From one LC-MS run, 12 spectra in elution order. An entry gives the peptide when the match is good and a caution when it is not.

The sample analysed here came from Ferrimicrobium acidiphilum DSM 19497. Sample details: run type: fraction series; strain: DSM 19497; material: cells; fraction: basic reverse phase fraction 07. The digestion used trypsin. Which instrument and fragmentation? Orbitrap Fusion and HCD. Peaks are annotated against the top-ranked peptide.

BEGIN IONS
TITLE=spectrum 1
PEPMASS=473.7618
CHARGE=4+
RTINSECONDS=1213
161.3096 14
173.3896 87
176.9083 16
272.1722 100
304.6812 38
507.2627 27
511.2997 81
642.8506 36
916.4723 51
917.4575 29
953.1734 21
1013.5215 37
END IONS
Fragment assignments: 272.1722: y(2); 304.6812: b(6) 2+; 511.2997: b(5); 642.8506: y(12) 2+
Suggested sequence: SGRPIPPPPRPAANPDPR (0.60); or none of these (0.40)
Measured neutral mass: 1891.018 Da

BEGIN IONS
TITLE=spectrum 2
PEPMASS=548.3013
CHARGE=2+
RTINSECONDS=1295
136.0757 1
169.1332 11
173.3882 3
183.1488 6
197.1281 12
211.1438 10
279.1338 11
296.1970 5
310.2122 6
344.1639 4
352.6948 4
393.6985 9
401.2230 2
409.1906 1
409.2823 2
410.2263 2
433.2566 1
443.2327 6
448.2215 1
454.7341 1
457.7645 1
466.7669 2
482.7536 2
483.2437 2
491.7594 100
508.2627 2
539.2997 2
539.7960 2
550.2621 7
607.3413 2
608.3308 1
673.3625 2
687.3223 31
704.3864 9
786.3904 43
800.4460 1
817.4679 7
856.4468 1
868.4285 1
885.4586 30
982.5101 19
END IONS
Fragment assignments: 136.0757: immonium Y; 169.1332: internal PV-CO; 183.1488: a(2); 197.1281: internal PV; 211.1438: b(2); 279.1338: y(2); 296.1970: internal PVV; 310.2122: b(3); 344.1639: y(5) 2+; 393.6985: y(6) 2+; 409.2823: b(4); 433.2566: internal PVVH; 443.2327: y(7) 2+; 457.7645: b(8) 2+; 482.7536: y(8)-H2O 2+; 483.2437: y(8)-NH3 2+; 491.7594: y(8) 2+; 508.2627: internal VHRD; 539.2997: parent-H2O 2+; 550.2621: y(4); 687.3223: y(5); 704.3864: internal PVVHRD; 786.3904: y(6); 800.4460: b(7)-NH3; 817.4679: b(7); 868.4285: y(7)-NH3; 885.4586: y(7); 982.5101: y(8)
Suggested sequence: IPVVHRDPY (0.99)
Modified residues: none
Chemical formula: C51H78N14O13
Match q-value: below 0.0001
Protein match: Cytochrome c oxidase subunit 1 (ctaD2, A0A0D8FS82)
Measured neutral mass: 1094.588 Da

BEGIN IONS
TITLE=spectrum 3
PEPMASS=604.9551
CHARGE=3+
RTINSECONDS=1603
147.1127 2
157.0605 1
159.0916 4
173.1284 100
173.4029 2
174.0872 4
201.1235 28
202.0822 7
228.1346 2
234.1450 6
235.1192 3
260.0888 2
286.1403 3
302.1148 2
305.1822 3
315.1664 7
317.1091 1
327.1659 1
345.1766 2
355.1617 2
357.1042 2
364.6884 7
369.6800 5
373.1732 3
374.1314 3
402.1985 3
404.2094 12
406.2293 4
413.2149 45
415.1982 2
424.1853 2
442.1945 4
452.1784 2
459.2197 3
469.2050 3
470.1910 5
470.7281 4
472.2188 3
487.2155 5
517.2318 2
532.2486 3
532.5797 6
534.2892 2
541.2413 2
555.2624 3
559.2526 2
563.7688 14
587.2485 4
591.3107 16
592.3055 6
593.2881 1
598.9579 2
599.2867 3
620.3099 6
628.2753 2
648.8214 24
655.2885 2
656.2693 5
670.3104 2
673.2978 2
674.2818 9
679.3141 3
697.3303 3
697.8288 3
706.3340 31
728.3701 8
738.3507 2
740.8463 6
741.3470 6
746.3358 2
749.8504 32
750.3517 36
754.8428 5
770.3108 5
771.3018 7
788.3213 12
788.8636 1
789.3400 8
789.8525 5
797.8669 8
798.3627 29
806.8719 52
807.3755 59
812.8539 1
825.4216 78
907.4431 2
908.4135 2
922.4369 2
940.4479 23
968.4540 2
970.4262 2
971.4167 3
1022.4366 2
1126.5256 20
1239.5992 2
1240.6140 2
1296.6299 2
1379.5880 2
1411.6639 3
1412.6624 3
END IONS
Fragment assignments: 147.1127: y(1); 159.0916: immonium W; 173.1284: a(2); 174.0872: internal NS-CO; 201.1235: b(2); 202.0822: internal NS; 228.1346: internal LN; 234.1450: y(2); 235.1192: internal PH; 260.0888: internal SN[+0.9840]G; 286.1403: internal N[+0.9840]GL; 302.1148: internal WD; 305.1822: y(3); 315.1664: b(3); 317.1091: internal NSN[+0.9840]; 364.6884: y(7) 2+; 373.1732: internal SN[+0.9840]GL; 374.1314: internal NSN[+0.9840]G; 402.1985: b(4); 404.2094: y(8)-H2O 2+; 406.2293: y(4); 413.2149: y(8) 2+; 415.1982: internal LWD; 470.7281: y(9) 2+; 472.2188: internal N[+0.9840]GLW; 534.2892: y(5); 563.7688: y(10) 2+; 591.3107: y(6); 598.9579: parent-H2O 3+; 599.2867: parent-H2O 3+ iso1; 620.3099: y(11) 2+; 648.8214: y(12) 2+; 670.3104: b(7)-NH3; 697.3303: y(13)-H2O 2+; 697.8288: y(13)-H2O 2+ iso1; 706.3340: y(13) 2+; 728.3701: y(7); 740.8463: y(14)-H2O 2+; 741.3470: y(14)-H2O 2+ iso1; 746.3358: b(14)-NH3 2+; 749.8504: y(14) 2+; 750.3517: y(14) 2+ iso1; 754.8428: b(14) 2+; 797.8669: y(15)-H2O 2+; 798.3627: y(15)-NH3 2+; 806.8719: y(15) 2+; 807.3755: y(15) 2+ iso1; 825.4216: y(8); 922.4369: y(9)-H2O; 940.4479: y(9); 970.4262: b(9)-H2O; 971.4167: b(9)-NH3; 1126.5256: y(10); 1296.6299: y(12); 1411.6639: y(13); 1412.6624: y(13) iso1
Suggested sequence: SLNSN[+0.9840]GLWDPHGQTASK (0.99)
Modified residues: deamidation on N5
Chemical formula: C77H117N23O28
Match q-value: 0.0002
Protein match: Cytochrome aa3 subunit 3 (FEAC_24980, A0A0D8FRA8)
Measured neutral mass: 1811.843 Da

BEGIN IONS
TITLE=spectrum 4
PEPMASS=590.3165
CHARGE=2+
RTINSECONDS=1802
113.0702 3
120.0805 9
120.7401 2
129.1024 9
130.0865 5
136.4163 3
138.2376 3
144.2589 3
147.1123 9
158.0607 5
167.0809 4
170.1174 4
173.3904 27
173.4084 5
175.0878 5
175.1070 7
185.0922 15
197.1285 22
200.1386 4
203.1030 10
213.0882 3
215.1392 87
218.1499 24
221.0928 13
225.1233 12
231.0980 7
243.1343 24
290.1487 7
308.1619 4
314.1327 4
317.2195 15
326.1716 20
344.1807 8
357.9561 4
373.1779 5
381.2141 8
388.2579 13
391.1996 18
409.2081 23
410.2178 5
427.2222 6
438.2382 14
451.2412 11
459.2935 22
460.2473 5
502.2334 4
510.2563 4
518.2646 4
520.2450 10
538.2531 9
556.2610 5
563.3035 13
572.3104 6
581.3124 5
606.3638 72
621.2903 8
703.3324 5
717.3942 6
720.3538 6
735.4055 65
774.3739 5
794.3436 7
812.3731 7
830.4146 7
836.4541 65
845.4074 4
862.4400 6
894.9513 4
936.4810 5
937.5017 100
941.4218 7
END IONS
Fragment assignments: 120.0805: immonium F; 129.1024: y(1)-H2O; 130.0865: y(1)-NH3; 147.1123: y(1); 175.1070: internal TT-CO; 185.0922: internal TT-H2O; 200.1386: y(2)-H2O; 203.1030: internal TT; 213.0882: internal TQ[+0.9840]-H2O; 215.1392: a(2); 218.1499: y(2); 225.1233: b(2)-H2O; 231.0980: internal TQ[+0.9840]; 243.1343: b(2); 290.1487: internal FAA; 317.2195: y(3); 326.1716: b(3)-H2O; 344.1807: b(3); 388.2579: y(4); 410.2178: y(8)-NH3 2+; 427.2222: b(4)-H2O; 459.2935: y(5); 460.2473: y(9)-H2O 2+; 556.2610: b(5)-H2O; 581.3124: parent-H2O 2+; 606.3638: y(6); 703.3324: b(6)-H2O; 735.4055: y(7); 774.3739: b(7)-H2O; 836.4541: y(8); 845.4074: b(8)-H2O; 937.5017: y(9)
Suggested sequence: ELTTQ[+0.9840]FAAVAK (0.99)
Modified residues: deamidation on Q5
Chemical formula: C53H86N12O18
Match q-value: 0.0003
Protein match: Copper-sensing transcriptional repressor CsoR (csoR, A0A0D8FYY4)
Measured neutral mass: 1178.618 Da

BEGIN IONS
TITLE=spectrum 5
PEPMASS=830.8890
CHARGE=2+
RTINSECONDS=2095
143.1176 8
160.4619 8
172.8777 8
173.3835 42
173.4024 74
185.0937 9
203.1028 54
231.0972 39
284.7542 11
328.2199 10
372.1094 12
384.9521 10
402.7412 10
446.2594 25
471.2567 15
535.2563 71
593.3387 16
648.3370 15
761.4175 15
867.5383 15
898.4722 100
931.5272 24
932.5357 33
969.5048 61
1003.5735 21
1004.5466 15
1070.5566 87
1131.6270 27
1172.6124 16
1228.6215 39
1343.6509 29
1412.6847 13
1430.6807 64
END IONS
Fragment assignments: 203.1028: a(2); 231.0972: b(2); 446.2594: y(4); 593.3387: y(5); 898.4722: y(8); 969.5048: y(9); 1070.5566: y(10); 1228.6215: y(12); 1343.6509: y(13); 1412.6847: y(14)-H2O; 1430.6807: y(14)
Suggested sequence: TESDGTTAGTFFGELK (0.99)
Modified residues: none
Chemical formula: C72H109N17O28
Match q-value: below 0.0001
Protein match: Receptor family ligand binding region (FEAC_17160, A0A0D8FU55)
Measured neutral mass: 1659.763 Da

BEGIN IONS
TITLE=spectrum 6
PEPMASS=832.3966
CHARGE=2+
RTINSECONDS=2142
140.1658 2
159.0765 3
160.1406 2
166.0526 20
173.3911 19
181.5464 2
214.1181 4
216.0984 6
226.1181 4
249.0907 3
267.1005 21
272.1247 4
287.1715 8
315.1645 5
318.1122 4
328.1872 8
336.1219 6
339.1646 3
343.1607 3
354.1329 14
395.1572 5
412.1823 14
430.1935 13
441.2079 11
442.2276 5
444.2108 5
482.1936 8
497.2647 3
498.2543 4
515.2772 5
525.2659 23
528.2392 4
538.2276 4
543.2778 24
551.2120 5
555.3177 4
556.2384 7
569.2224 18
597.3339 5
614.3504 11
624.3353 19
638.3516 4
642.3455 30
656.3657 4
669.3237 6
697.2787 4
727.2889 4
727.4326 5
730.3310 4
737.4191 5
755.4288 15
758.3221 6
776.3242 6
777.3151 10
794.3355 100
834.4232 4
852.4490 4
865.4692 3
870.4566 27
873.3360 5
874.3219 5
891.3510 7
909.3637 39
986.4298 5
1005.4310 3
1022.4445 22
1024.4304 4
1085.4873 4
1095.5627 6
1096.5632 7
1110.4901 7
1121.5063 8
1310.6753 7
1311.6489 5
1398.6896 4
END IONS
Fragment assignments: 159.0765: b(2); 166.0526: y(1); 216.0984: b(3); 226.1181: internal PQ; 249.0907: y(2)-H2O; 267.1005: y(2); 272.1247: internal GVD; 287.1715: a(4); 315.1645: b(4); 328.1872: internal VDL; 336.1219: y(3)-H2O; 343.1607: internal AGVD; 354.1329: y(3); 412.1823: b(5)-H2O; 430.1935: b(5); 441.2079: internal PQSQ; 482.1936: y(4); 525.2659: b(6)-H2O; 528.2392: internal PQSQS; 543.2778: b(6); 551.2120: y(5)-H2O; 569.2224: y(5); 614.3504: a(7); 624.3353: b(7)-H2O; 642.3455: b(7); 697.2787: y(6); 727.4326: a(8); 737.4191: b(8)-H2O; 755.4288: b(8); 776.3242: y(7)-H2O; 777.3151: y(7)-NH3; 794.3355: y(7); 852.4490: b(9)-H2O; 870.4566: b(9); 891.3510: y(8)-H2O; 909.3637: y(8); 1022.4445: y(9); 1095.5627: b(11); 1096.5632: b(11) iso1; 1121.5063: y(10)
Suggested sequence: SAGVDLVLDPQSQSTM[+15.9949] (0.99)
Modified residues: oxidation on M16
Chemical formula: C68H114N18O28S
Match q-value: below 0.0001
Protein match: Bacterial extracellular solute-binding protein (FEAC_02050, A0A0D8FX36)
Measured neutral mass: 1662.779 Da

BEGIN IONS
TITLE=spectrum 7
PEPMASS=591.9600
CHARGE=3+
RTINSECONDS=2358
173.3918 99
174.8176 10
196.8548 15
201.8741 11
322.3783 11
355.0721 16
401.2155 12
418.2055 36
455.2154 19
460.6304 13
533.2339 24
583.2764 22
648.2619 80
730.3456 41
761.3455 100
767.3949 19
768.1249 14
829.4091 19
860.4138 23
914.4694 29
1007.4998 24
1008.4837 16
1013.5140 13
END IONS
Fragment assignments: 418.2055: y(4); 455.2154: internal PDQ[+0.9840]L; 533.2339: y(5); 583.2764: internal PDQ[+0.9840]LQ; 648.2619: y(6); 730.3456: internal PDQ[+0.9840]LQF; 761.3455: y(7); 767.3949: b(7); 860.4138: y(8); 914.4694: b(8)
Suggested sequence: LAPDQ[+0.9840]LQFVIDDAGDR (0.45); or LAPDQLQ[+0.9840]FVIDDAGDR (0.40); or none of these (0.15)
The site of the modification is ambiguous.
Protein match: Long-chain-fatty-acid--CoA ligase (FEAC_23600, A0A0D8FRX7)
Measured neutral mass: 1772.858 Da

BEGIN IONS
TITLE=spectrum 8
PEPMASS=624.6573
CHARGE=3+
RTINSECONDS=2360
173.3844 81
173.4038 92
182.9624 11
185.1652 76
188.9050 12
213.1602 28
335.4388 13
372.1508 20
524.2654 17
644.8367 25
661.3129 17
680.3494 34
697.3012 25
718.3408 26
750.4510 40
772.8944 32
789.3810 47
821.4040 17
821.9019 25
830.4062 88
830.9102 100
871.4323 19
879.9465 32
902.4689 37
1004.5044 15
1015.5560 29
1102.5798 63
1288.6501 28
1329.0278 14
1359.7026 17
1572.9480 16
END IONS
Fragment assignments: 185.1652: a(2); 213.1602: b(2); 372.1508: internal N[+0.9840]GQA; 524.2654: y(3); 644.8367: y(10) 2+; 661.3129: y(4); 680.3494: y(11) 2+; 718.3408: y(5); 772.8944: y(13) 2+; 789.3810: y(6); 821.4040: y(14)-H2O 2+; 821.9019: y(14)-NH3 2+; 830.4062: y(14) 2+; 830.9102: y(14) 2+ iso1; 871.4323: y(15)-NH3 2+; 879.9465: y(15) 2+; 902.4689: y(7); 1015.5560: y(8); 1102.5798: y(9); 1288.6501: y(10); 1359.7026: y(11)
Suggested sequence: IVN[+0.9840]GQAWSLIAGHWYR (0.90)
Modified residues: deamidation on N3
Chemical formula: C88H126N24O22
Protein match: Uncharacterized protein (FEAC_12810, A0A0D8FV17)
Measured neutral mass: 1870.950 Da

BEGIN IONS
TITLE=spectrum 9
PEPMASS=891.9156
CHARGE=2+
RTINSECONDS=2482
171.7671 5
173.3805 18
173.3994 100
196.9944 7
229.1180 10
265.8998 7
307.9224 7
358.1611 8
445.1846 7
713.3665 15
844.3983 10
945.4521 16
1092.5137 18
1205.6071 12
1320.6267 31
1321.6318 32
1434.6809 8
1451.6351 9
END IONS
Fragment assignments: 358.1611: internal DLE; 445.1846: y(4)-H2O; 713.3665: b(7); 844.3983: b(8); 945.4521: b(9); 1092.5137: b(10); 1205.6071: b(11); 1320.6267: b(12); 1321.6318: b(12) iso1
Suggested sequence: ARDIAADMTFLDLEDS (0.90)
Modified residues: none
Chemical formula: C75H119N19O29S
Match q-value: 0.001
Protein match: Malyl-CoA lyase (mcl1, A0A0D8FWP4)
Measured neutral mass: 1781.817 Da

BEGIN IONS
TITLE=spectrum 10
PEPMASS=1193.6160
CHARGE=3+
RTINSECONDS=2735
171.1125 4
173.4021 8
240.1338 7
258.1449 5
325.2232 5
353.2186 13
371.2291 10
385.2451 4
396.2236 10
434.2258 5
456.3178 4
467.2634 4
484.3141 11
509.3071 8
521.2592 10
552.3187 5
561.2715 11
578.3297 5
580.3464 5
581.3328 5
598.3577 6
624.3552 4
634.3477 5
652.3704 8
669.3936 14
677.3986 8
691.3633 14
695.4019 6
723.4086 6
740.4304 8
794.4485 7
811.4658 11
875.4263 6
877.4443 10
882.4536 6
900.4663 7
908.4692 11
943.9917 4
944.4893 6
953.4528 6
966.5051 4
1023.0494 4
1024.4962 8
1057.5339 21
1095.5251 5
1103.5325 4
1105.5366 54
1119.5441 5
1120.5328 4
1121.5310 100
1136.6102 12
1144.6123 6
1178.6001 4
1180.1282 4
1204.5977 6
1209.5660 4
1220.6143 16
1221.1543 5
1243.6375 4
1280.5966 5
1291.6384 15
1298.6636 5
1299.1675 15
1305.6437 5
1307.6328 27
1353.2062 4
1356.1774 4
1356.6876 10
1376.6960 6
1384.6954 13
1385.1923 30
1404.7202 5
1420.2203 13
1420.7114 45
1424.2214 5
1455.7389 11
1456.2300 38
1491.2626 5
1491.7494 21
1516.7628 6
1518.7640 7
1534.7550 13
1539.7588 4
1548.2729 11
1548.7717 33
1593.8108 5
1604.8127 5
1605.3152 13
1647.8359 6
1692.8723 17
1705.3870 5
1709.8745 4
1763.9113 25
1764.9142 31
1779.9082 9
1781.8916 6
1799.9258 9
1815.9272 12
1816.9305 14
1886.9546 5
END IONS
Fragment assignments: 171.1125: b(2); 240.1338: b(3)-H2O; 258.1449: b(3); 353.2186: b(4)-H2O; 371.2291: b(4); 396.2236: internal PALN; 434.2258: y(4); 456.3178: a(5); 484.3141: b(5); 509.3071: internal PALNL; 521.2592: y(5); 561.2715: y(10) 2+; 580.3464: b(6)-H2O; 581.3328: b(6)-NH3; 598.3577: b(6); 634.3477: y(6); 652.3704: b(7)-NH3; 669.3936: b(7); 691.3633: y(7); 723.4086: b(8)-NH3; 740.4304: b(8); 794.4485: b(9)-NH3; 811.4658: b(9); 877.4443: y(8); 882.4536: b(19) 2+; 908.4692: y(17) 2+; 943.9917: y(18) 2+; 944.4893: y(18) 2+ iso1; 966.5051: b(21) 2+; 1023.0494: b(22) 2+; 1057.5339: y(10)-CH4SO; 1103.5325: y(10)-H2O; 1121.5310: y(10); 1136.6102: b(24) 2+; 1180.1282: b(25) 2+; 1204.5977: y(23)-H2O 2+; 1220.6143: y(11); 1221.1543: b(26)-NH3 2+; 1243.6375: y(12)-CH4SO; 1298.6636: y(25) 2+; 1299.1675: y(25) 2+ iso1; 1307.6328: y(12); 1356.1774: y(26) 2+; 1356.6876: y(26) 2+ iso1; 1384.6954: y(27) 2+; 1385.1923: y(27) 2+ iso1; 1420.2203: y(28) 2+; 1420.7114: y(13); 1455.7389: y(29) 2+; 1491.2626: y(30) 2+; 1516.7628: y(14)-H2O; 1534.7550: y(14); 1539.7588: y(31)-NH3 2+; 1548.2729: y(31) 2+; 1548.7717: y(31) 2+ iso1; 1593.8108: b(17); 1604.8127: y(32) 2+; 1605.3152: y(32) 2+ iso1; 1647.8359: y(15); 1692.8723: b(18); 1763.9113: b(19); 1764.9142: b(19) iso1; 1815.9272: y(17); 1816.9305: y(17) iso1; 1886.9546: y(18)
Suggested sequence: AVSLLNAAAGN[+0.9840]GIAHTMVAPALNLSVPM[+15.9949]WGLSGTEK (0.80); or none of these (0.20)
Measured neutral mass: 3577.826 Da

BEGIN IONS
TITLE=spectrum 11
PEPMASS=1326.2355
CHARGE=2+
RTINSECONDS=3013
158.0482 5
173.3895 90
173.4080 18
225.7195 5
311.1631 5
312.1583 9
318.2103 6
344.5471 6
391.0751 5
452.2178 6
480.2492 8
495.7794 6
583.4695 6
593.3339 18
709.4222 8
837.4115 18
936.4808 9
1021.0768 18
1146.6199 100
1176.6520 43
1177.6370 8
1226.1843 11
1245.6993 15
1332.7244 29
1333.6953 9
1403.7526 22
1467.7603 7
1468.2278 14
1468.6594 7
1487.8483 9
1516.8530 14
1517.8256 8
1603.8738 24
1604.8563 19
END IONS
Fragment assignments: 312.1583: internal VPD; 452.2178: y(3); 593.3339: b(6)-H2O; 837.4115: y(7); 936.4808: y(8); 1021.0768: y(19) 2+; 1146.6199: y(10); 1176.6520: y(22) 2+; 1226.1843: y(23) 2+; 1245.6993: y(11); 1332.7244: y(12); 1403.7526: y(13); 1487.8483: b(15)-H2O; 1516.8530: y(14); 1603.8738: y(15)
Suggested sequence: LSVPDVPLNLSLASVPIVSQAVW[+31.9898]SK (0.85); or none of these (0.15)
Modified residues: dioxidation on W23
Chemical formula: C121H199N29O37
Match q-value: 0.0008
Protein match: Oligopeptide-binding protein AppA (appA2, A0A0D8FSY8)
Measured neutral mass: 2650.456 Da

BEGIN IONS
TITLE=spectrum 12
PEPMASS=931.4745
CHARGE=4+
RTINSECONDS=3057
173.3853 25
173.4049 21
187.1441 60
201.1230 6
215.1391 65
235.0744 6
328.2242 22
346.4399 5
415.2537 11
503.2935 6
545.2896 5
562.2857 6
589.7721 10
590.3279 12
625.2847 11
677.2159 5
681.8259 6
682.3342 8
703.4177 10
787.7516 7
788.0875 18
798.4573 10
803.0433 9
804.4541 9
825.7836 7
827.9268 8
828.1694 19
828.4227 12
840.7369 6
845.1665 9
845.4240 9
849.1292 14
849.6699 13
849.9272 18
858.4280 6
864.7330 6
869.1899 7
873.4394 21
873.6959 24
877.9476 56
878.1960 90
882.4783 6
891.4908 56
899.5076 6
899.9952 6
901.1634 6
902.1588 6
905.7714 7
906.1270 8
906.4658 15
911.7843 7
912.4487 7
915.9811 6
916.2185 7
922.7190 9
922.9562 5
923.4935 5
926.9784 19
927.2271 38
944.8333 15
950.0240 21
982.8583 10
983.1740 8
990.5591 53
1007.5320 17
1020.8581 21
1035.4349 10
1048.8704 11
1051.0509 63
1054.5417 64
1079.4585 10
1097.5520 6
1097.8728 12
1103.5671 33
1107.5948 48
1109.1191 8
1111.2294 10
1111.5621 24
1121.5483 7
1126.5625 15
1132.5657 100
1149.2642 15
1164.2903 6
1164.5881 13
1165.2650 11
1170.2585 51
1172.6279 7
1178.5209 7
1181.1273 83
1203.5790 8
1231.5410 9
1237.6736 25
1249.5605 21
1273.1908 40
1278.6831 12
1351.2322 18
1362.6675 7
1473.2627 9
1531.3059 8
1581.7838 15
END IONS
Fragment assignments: 187.1441: a(2); 201.1230: internal LS; 215.1391: b(2); 235.0744: internal SM[+15.9949]; 328.2242: b(3); 415.2537: b(4); 503.2935: y(5); 562.2857: b(5); 590.3279: y(6); 703.4177: y(7); 787.7516: y(22) 3+; 788.0875: y(22) 3+ iso1; 798.4573: y(15) 2+; 804.4541: y(8); 849.1292: y(24) 3+; 849.6699: y(32) 4+; 849.9272: y(32) 4+ iso1; 877.9476: y(33) 4+; 878.1960: y(33) 4+ iso1; 891.4908: y(9); 899.5076: y(17) 2+; 901.1634: y(26) 3+; 911.7843: b(25) 3+; 926.9784: parent-H2O 4+; 927.2271: parent-NH3 4+; 950.0240: y(18) 2+; 990.5591: y(10); 1007.5320: y(19) 2+; 1020.8581: y(29) 3+; 1051.0509: y(20) 2+; 1054.5417: y(30) 3+; 1079.4585: b(10); 1103.5671: y(31) 3+; 1107.5948: y(21) 2+; 1132.5657: y(32) 3+; 1170.2585: y(33) 3+; 1172.6279: y(22)-NH3 2+; 1178.5209: b(11); 1181.1273: y(22) 2+; 1231.5410: b(12)-H2O; 1237.6736: y(23) 2+; 1249.5605: b(12); 1273.1908: y(24) 2+; 1351.2322: y(26) 2+; 1362.6675: b(13); 1473.2627: y(28) 2+
Suggested sequence: TLLSM[+15.9949]TDDEGVAIFISDTSDKLNHLVSTLSTAGVR (0.99)
Modified residues: oxidation on M5
Chemical formula: C159H264N42O58S
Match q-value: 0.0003
Protein match: Uncharacterized protein (FEAC_05030, A0A0D8FX19)
Measured neutral mass: 3721.869 Da